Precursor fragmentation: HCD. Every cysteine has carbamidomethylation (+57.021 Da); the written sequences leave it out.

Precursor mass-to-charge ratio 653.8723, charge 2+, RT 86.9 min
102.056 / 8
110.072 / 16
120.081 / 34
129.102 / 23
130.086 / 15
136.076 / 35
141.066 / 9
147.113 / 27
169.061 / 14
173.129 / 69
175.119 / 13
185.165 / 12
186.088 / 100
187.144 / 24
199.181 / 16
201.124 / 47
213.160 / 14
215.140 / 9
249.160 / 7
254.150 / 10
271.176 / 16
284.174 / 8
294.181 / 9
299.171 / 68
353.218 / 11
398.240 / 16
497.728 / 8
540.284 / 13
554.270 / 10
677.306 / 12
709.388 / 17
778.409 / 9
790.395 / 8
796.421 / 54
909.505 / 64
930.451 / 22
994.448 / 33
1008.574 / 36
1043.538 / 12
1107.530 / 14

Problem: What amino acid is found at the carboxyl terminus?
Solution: Lysine, written K.

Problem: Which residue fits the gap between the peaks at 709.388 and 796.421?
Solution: The difference is 87.033, which corresponds to serine (S), residue mass 87.032.

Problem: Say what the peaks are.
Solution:
m/z 120.081: imm F
m/z 129.102: y1-H2O
m/z 130.086: y1-NH3
m/z 147.113: y1
m/z 169.061: b2-NH3
m/z 173.129: internal-LS-CO
m/z 185.165: internal-IV-CO
m/z 186.088: b2
m/z 187.144: internal-TL-CO
m/z 201.124: internal-LS
m/z 213.160: internal-IV
m/z 215.140: internal-TL
m/z 271.176: a3
m/z 294.181: y2
m/z 299.171: b3
m/z 398.240: b4
m/z 709.388: y7
m/z 778.409: y8-H2O
m/z 796.421: y8
m/z 909.505: y9
m/z 1008.574: y10

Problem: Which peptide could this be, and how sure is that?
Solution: ANIVLSGGSTLFK
Certainty: confident
Alternative assignments: none

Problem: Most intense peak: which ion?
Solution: That peak, m/z 186.088, is b2: the first 2 residues (AN), charge 1+.

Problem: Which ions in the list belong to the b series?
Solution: b2, b3 and b4.

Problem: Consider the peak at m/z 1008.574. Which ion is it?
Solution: The peak at m/z 1008.574 is assigned to y10, which represents the last 10 residues (VLSGGSTLFK), charge 1+.